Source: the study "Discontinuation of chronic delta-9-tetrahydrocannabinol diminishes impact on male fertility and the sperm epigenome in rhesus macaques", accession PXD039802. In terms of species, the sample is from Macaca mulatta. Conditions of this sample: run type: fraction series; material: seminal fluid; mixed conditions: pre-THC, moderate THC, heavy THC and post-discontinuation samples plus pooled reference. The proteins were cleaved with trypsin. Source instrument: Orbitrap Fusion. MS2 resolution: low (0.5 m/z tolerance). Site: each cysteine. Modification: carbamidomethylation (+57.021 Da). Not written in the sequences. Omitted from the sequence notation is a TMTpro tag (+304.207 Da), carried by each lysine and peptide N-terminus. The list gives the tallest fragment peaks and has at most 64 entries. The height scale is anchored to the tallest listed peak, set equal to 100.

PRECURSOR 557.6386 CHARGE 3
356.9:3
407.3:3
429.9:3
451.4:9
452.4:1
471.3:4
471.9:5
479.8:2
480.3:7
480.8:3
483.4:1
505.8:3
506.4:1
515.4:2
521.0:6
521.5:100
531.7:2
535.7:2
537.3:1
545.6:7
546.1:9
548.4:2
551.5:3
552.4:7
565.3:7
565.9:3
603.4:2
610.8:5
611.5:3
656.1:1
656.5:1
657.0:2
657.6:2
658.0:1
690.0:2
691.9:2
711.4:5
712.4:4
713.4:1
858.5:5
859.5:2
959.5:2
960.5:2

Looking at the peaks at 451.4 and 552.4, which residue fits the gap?
Spacing 101.0 -> threonine (T), residue mass 101.0.

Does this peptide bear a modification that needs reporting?
No, none to report.

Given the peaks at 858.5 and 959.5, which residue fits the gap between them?
The peaks are 101.0 apart, matching threonine (T) with residue mass 101.0.

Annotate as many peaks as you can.
451.4: y1; 552.4: y2; 407.3: y4(2+); 711.4: b4; 858.5: b5; 429.9: b5(2+); 959.5: b6; 480.3: b6(2+); 610.8: b8(2+); 471.3: b6-H2O(2+); 452.4: y1 iso1; 859.5: b5 iso1

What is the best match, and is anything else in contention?
#1 GSVYFTCTK | very high

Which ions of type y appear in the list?
y1, y2 and y4.

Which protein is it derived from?
Epididymal sperm-binding protein 1 (ELSPBP1, D1YSI4), residues 37 to 45 (other genes whose proteins hold it: 1).

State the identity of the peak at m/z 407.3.
For m/z 407.3, the assignment is y4(2+): the last 4 residues (TCTK), charge 2+.

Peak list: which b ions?
b4, b5, b6 and b8.